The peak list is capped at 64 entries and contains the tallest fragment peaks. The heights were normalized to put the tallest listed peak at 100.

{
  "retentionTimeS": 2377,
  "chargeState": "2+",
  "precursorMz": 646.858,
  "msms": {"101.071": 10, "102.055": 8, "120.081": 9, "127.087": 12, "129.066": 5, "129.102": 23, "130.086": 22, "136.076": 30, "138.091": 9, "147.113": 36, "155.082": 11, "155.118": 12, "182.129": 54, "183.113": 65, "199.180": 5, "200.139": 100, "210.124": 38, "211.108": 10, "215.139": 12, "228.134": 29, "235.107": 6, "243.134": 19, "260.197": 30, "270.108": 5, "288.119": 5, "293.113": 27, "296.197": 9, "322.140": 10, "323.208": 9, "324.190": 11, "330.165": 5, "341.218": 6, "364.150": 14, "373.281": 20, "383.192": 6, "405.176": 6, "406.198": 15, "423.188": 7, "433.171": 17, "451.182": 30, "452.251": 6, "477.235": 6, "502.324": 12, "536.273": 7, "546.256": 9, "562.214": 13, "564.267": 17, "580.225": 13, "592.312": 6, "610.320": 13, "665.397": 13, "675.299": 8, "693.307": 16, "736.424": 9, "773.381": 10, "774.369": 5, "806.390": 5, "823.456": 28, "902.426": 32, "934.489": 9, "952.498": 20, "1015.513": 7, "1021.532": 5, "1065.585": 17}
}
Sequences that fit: {"QVIQ(deam)SAYEIIK": "firm"}
Modifications: deamidation on Q4
Monoisotopic mass: 1291.7024 Da
Bonds covered: 8 of 10
From protein: L-lactate dehydrogenase C chain (LDHC, P07864)
Precursor neutral mass: 1291.701 Da
Residues whose order the peaks leave open: Q1-V2, A6-Y7
Ion assignments: 200.139 (a2), 210.124 (b2-H2O), 147.113 (y1), 902.426 (b8-H2O), 136.076 (Imm-Y), 451.182 (int Q(deam)SAY), 260.197 (y2), 228.134 (b2), 823.456 (y7), 293.113 (int YE), 129.102 (y1-H2O), 130.086 (y1-NH3), 373.281 (y3), 952.498 (y8), 243.134 (int IQ(deam)), 1065.585 (y9), 406.198 (int YEI), 364.150 (int AYE), 610.320 (b6-H2O), 502.324 (y4), 215.139 (int IQ(deam)-CO), 324.190 (b3-NH3), 211.108 (b2-NH3), 773.381 (b7-H2O), 101.071 (a1), 322.140 (int SAY), 934.489 (y8-H2O), 323.208 (b3-H2O), 736.424 (y6), 102.055 (Imm-E), 1015.513 (b9-H2O), 452.251 (b4-H2O), 235.107 (int AY), 477.235 (int AYEI), 341.218 (b3), 288.119 (int Q(deam)SA), 330.165 (int IQ(deam)S), 774.369 (b7-NH3), 270.108 (int Q(deam)SA-H2O)

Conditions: This one is from Homo sapiens. The sample: material: ejaculated spermatozoa. The sample was digested using trypsin. Fragmentation | HCD.